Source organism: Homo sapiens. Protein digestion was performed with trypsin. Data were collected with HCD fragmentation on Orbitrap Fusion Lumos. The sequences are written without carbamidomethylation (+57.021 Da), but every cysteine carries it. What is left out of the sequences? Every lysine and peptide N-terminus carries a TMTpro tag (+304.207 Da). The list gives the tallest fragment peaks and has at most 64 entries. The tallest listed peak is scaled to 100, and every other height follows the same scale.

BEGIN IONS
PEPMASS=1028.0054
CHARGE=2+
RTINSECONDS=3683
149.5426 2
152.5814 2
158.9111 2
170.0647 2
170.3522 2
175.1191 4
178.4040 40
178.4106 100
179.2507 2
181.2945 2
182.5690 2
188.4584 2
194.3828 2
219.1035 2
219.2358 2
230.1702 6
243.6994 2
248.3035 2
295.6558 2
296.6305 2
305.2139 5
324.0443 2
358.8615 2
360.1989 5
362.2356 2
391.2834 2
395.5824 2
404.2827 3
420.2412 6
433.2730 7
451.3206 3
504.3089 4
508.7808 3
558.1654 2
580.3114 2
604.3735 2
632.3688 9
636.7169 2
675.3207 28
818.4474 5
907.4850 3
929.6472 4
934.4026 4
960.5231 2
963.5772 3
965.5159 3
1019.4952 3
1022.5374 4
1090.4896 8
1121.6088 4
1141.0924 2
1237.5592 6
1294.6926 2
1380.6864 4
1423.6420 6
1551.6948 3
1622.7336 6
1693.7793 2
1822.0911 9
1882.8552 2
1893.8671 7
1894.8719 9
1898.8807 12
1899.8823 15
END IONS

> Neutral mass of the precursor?
Neutral mass = 2 × (m/z − 1.00728) = 2053.996 Da.

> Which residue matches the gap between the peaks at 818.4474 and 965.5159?
Peak-to-peak difference 147.0685; matches phenylalanine (F), residue mass 147.0684.

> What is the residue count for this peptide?
The peptide has 16 residues.

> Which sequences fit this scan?
GAAQWFGVSGDWEGQR
Estimated confidence: near certain, 99%
Other possibilities: none

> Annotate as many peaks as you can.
{"175.1191": "y1", "305.2139": "tag ion", "360.1989": "y3", "362.2356": "b1", "433.2730": "b2", "504.3089": "b3", "604.3735": "a4", "632.3688": "b4", "675.3207": "y5", "818.4474": "b5", "934.4026": "y8", "965.5159": "b6", "1019.4952": "parent-NH3++", "1022.5374": "b7", "1090.4896": "y10", "1121.6088": "b8", "1237.5592": "y11", "1380.6864": "b11", "1423.6420": "y12", "1551.6948": "y13", "1622.7336": "y14", "1693.7793": "y15"}

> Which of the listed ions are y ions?
y1, y3, y5, y8, y10, y11, y12, y13, y14 and y15.

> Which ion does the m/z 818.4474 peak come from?
m/z 818.4474 corresponds to b5, i.e. the first 5 residues (GAAQW), charge 1+.